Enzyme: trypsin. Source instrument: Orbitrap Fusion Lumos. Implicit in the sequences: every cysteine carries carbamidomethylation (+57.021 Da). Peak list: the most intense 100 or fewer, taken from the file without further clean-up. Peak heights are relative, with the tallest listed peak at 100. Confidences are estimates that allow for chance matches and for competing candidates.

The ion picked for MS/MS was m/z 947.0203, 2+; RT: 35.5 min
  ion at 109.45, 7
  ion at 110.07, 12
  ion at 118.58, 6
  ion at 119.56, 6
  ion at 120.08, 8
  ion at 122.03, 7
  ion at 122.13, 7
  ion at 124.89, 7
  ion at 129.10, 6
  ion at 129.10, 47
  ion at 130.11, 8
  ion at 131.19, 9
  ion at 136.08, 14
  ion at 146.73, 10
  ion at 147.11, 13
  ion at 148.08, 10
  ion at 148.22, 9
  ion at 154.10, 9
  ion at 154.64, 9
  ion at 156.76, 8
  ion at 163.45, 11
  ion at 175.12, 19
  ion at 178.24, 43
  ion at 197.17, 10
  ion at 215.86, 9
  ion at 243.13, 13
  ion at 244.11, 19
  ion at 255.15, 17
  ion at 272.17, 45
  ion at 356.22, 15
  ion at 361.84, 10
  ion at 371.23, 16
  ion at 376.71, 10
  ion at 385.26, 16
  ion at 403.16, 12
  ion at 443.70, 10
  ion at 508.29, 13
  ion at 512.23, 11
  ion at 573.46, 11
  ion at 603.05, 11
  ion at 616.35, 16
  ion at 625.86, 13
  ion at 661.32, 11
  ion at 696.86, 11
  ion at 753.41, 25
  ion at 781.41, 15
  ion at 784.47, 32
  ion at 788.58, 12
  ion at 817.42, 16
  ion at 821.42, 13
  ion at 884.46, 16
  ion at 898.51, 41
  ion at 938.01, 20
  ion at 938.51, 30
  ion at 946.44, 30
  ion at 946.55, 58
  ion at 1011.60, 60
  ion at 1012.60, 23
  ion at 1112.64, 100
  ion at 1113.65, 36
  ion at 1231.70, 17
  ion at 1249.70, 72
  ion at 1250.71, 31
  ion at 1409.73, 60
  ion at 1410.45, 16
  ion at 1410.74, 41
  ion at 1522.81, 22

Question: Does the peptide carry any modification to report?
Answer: No modifications to list.

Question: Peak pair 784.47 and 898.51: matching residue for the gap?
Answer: The residue matching the gap of 114.04 is asparagine (N), residue mass 114.04.

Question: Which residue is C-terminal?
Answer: R, that is, arginine.

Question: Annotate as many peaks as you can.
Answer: 175.12 [y1 +R], 272.17 [y2 +P], 385.26 [y3 +L], 784.47 [y8], 898.51 [y9 +N], 1011.60 [y10 +L], 1112.64 [y11 +T], 1249.70 [y12 +H], 1409.73 [y13 +C], 1522.81 [y14 +L], 371.23 [b3 +KIE], 781.41 [b6 +LCH], 255.15 [y2-17], 1231.70 [y12-18], 616.35 [y12-18(2+)], 696.86 [y13-17(2+)], 817.42 [y15-18(2+)], 753.41 [a6], 938.01 [precursor-18(2+)], 938.51 [precursor-17(2+)], 243.13 [internal IE], 356.22 [internal IEL], 403.16 [internal ELC], 512.23 [internal LCHT], 110.07 [H immonium], 1012.60 [y10+i], 1113.65 [y11+i], 1250.71 [y12+i], 1410.74 [y13+i]

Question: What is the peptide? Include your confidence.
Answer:
- KIELCHTLNGSALALPR - firm, 99%

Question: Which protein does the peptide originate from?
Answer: Serine--tRNA ligase (CUC04_02260, A0A2G9IEY7), residues 378 to 394; number of other genes with the same peptide: 13.